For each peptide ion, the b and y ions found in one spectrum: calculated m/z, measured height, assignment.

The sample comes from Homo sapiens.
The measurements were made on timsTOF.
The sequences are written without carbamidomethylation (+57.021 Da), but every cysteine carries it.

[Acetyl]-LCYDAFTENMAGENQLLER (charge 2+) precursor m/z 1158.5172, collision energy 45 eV
304.162(8560) = y2; 316.133(8560) = b2
417.246(10000) = y3; 530.330(8013) = y4
594.223(4863) = b4; 658.388(3013) = y5
665.260(4314) = b5; 772.431(5752) = y6
812.328(8013) = b6; 901.474(5547) = y7
913.376(4795) = b7; 958.495(7603) = y8
1029.532(2671) = y9; 1042.419(2808) = b8
1160.573(3289) = y10; 1274.616(4453) = y11
1287.502(4109) = b10; 1358.539(6987) = b11
1403.658(2123) = y12; 1415.561(2054) = b12
1504.706(2054) = y13; 1544.603(1713) = b13
1651.774(3289) = y14

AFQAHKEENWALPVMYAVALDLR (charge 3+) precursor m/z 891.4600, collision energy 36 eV
347.171(5220) = b3; 516.314(3682) = y4
587.351(3955) = y5; 621.289(4451) = b10++
624.344(6372) = y11++; 656.807(7363) = b11++
680.886(3572) = y12++; 683.362(2966) = b6
686.420(2966) = y6; 713.349(5713) = b12++
757.457(3406) = y7; 811.410(3572) = b14++
812.405(5054) = b7; 876.930(5552) = b15++
920.520(1868) = y8; 941.448(2307) = b8
958.462(4504) = b16++; 993.980(2803) = b17++
1043.514(3516) = b18++; 1051.560(3186) = y9
1055.490(2032) = b9; 1079.033(10000) = b19++
1247.682(2142) = y11; 1249.630(1593) = b22++
1312.607(3132) = b11; 1425.691(2527) = b12

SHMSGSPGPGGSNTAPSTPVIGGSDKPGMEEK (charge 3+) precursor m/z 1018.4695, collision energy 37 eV
587.224(2032) = b6; 722.361(5493) = y14++
741.298(4011) = b8; 818.408(4834) = y7
864.927(7690) = y17++; 1020.467(10000) = y9
1157.055(5054) = y24++; 1234.092(4011) = y26++
1247.594(3625) = y12; 1254.517(2032) = b14
1277.608(5166) = y27++

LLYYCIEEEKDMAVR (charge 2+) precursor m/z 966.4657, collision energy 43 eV
476.265(8989) = y4; 553.302(5825) = b4
591.292(10000) = y5; 713.333(6201) = b5
1106.515(5317) = y9

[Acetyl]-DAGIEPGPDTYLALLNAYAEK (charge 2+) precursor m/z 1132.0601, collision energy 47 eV
229.082(6304) = b2; 286.103(3940) = b3
399.187(10000) = b4; 510.256(3940) = y4
528.230(4666) = b5; 581.293(5454) = y5
695.336(2666) = y6; 779.357(5757) = b8
808.420(3516) = y7; 921.504(3274) = y8
1105.625(2910) = y10; 1342.616(2546) = b13

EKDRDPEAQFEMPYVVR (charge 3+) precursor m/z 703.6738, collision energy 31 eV
435.701(5879) = b7++; 471.220(10000) = b8++
520.765(4775) = y8++; 529.273(2245) = b4
535.249(4409) = b9++; 536.319(3142) = y4
584.795(5430) = y9++; 608.783(8203) = b10++
620.313(5469) = y10++; 633.372(5674) = y5
644.300(1592) = b5; 673.305(5508) = b11++
733.361(4490) = y12++; 738.825(7349) = b12++
741.353(2449) = b6; 764.412(3877) = y6
787.351(2490) = b13++; 870.395(3264) = b7
893.455(3142) = y7; 926.438(2898) = y15++
941.432(1346) = b8; 1040.523(3838) = y8
1069.491(2449) = b9

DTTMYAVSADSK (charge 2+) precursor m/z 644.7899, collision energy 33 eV
217.082(3213) = b2; 234.145(1902) = y2
318.130(4626) = b3; 349.172(1902) = y3
420.209(1927) = y4; 449.170(1131) = b4
507.241(2159) = y5; 606.309(6685) = y6
612.233(3804) = b5; 677.346(9229) = y7
683.271(1182) = b6; 782.339(2390) = b7
840.410(10000) = y8; 971.450(5991) = y9
1072.498(2262) = y10